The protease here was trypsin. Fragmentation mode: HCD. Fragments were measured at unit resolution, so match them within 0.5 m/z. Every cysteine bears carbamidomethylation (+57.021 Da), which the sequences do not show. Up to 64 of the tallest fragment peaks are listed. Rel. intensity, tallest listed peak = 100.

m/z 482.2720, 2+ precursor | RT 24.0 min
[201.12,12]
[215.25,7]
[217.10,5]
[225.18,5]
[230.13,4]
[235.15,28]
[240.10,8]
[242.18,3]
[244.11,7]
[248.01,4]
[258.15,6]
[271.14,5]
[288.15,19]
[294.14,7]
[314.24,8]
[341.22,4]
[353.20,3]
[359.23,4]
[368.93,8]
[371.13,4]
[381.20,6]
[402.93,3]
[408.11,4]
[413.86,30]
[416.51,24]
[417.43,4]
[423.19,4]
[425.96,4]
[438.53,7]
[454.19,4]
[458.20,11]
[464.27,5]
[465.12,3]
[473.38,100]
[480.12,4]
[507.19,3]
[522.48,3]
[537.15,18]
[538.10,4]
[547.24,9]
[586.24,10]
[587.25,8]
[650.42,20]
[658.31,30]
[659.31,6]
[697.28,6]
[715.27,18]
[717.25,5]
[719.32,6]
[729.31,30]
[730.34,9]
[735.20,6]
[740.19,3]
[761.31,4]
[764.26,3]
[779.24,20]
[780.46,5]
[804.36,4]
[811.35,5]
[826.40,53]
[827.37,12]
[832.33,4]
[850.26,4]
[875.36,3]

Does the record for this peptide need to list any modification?
No, nothing to report.

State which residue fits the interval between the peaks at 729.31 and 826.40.
The separation is 97.09, consistent with proline (P) at residue mass 97.05.

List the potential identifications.
#1 HPAAEGLLR (99%)

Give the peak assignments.
b2-H2O	217.10
b2	235.15
y2-NH3	271.14
y2	288.15
y8++	413.86
y4	458.20
prec-H2O++	473.38
y6	658.31
y6 iso1	659.31
y7	729.31
y7 iso1	730.34
y8	826.40
y8 iso1	827.37

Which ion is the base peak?
m/z 473.38 is due to prec-H2O++, that is, the whole peptide after loss of water.

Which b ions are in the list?
b2.